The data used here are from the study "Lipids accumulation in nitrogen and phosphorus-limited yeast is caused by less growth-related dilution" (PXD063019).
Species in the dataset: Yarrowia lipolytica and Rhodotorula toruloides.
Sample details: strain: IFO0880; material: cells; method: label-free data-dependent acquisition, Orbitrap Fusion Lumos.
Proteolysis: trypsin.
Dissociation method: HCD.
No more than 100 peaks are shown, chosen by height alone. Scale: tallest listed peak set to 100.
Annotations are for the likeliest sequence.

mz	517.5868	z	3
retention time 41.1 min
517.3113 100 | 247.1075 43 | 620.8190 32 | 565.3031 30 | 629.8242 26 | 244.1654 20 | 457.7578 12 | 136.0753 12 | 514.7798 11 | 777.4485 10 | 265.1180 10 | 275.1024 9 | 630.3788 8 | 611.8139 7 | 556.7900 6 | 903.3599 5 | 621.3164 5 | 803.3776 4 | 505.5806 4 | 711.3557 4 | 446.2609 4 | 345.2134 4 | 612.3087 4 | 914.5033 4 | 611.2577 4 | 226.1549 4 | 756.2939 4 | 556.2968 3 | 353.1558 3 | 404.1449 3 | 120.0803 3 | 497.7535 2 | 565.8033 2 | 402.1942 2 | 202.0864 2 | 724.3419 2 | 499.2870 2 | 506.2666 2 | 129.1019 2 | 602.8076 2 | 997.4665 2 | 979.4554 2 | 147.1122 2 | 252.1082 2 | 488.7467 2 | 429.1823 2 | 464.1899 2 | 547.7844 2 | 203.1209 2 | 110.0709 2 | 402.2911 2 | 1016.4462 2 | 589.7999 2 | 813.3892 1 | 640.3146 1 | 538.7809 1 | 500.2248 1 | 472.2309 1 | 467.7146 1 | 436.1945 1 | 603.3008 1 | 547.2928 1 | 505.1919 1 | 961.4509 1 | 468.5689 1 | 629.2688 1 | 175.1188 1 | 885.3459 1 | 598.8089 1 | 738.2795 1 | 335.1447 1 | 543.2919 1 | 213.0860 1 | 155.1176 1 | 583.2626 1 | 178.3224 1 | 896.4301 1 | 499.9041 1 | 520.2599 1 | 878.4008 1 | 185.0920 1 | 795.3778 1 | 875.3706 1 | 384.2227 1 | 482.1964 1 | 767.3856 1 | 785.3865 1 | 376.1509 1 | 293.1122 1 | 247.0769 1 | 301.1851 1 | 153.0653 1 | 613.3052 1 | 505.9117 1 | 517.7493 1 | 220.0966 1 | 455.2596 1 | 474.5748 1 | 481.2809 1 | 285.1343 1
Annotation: 147.1122: y_1 +K, 244.1654: y_2 +P, 345.2134: y_3 +T, 446.2609: y_4 +T, 630.3788: y_6 +LA, 777.4485: y_7 +F, 914.5033: y_8 +H, 457.7578: y_8^2+, 514.7798: y_9^2+ +N, 565.3031: y_10^2+ +T, 629.8242: y_11^2+ +E, 711.3557: y_12^2+ +Y, 474.5748: y_12^3+, 293.1122: b_2 +EY, 129.1019: y_1-H2O, 226.1549: y_2-H2O, 499.2870: y_5-H2O, 506.2666: y_9-NH3^2+, 556.2968: y_10-H2O^2+, 556.7900: y_10-NH3^2+, 620.8190: y_11-H2O^2+, 275.1024: b_2-H2O, 404.1449: b_3-H2O, 505.1919: b_4-H2O, 756.2939: b_6-H2O, 903.3599: b_7-H2O, 1016.4462: b_8-H2O, 265.1180: a_2, 252.1082: internal NH, 285.1343: internal HF, 335.1447: internal TNH-H2O, 353.1558: internal TNH, 482.1964: internal ETNH, 500.2248: internal TNHF, 110.0709: imm H, 120.0803: imm F, 136.0753: imm Y, 565.8033: y_10^2+ iso1, 621.3164: y_11-H2O^2+ iso1
Call: EYETNHFLATTPK
Posterior probability: 99%
Modified residues: none | Elemental formula: C70H103N17O23 | Theoretical neutral mass: 1549.7413 Da | Precursor mass error: -1.7 ppm | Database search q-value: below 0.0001